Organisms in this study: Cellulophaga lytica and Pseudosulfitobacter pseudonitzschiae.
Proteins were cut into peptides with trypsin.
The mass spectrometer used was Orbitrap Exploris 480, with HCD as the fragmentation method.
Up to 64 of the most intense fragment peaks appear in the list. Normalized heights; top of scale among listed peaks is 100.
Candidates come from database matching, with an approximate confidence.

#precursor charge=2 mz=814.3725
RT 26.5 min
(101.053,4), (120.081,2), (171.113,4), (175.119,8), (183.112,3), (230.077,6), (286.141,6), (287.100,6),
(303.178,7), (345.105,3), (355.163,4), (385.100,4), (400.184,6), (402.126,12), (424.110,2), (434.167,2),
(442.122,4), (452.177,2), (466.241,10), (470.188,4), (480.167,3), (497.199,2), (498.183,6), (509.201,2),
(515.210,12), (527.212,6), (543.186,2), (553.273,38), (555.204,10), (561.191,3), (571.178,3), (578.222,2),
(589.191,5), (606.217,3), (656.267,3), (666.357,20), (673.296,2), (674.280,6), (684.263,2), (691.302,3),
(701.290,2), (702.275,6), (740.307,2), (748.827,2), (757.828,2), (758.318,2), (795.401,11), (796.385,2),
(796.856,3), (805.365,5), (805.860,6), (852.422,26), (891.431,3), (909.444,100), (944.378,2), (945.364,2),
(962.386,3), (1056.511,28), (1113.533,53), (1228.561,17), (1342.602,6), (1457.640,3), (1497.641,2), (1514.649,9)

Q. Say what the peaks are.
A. 909.444 is y8+, 1113.533 is y10+, 553.273 is y4+, 1056.511 is y9+, 852.422 is y7+, 666.357 is y5+, 1228.561 is y11+, 402.126 is internal GDND, 515.210 is b5+, 795.401 is y6+, 466.241 is y3+, 555.204 is b6-NH3+, 1514.649 is y14+, 175.119 is y1+, 303.178 is y2+, 498.183 is b5-NH3+, 1342.602 is y12+, 400.184 is b4+, 230.077 is internal DN, 702.275 is b7-NH3+, 805.860 is precursor-NH3++, 286.141 is b3+, 287.100 is internal GDN, 805.365 is precursor-H2O++, 171.113 is b2+, 962.386 is b10+, 1457.640 is y13+, 891.431 is y8-H2O+, 345.105 is internal DND, 120.081 is immonium F, 748.827 is y14-H2O++, 434.167 is internal NDGF, 945.364 is b10-NH3+, 497.199 is b5-H2O+, 944.378 is b10-H2O+, 757.828 is y14++, 701.290 is b7-H2O+, 758.318 is b8-H2O+

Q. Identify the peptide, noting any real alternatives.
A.
1. IGDNDGFGGEISYQR, 99%

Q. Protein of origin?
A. Secreted protein (Celly_1594, F0RA74, Cellulophaga lytica), residues 32 to 46.

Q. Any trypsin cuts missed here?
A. None were missed.

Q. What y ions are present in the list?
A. y1, y2, y3, y4, y5, y6, y7, y8, y9, y10, y11, y12, y13 and y14.

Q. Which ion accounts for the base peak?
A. m/z 909.444 is labelled y8+, which refers to the last 8 residues (GGEISYQR), charge 1+.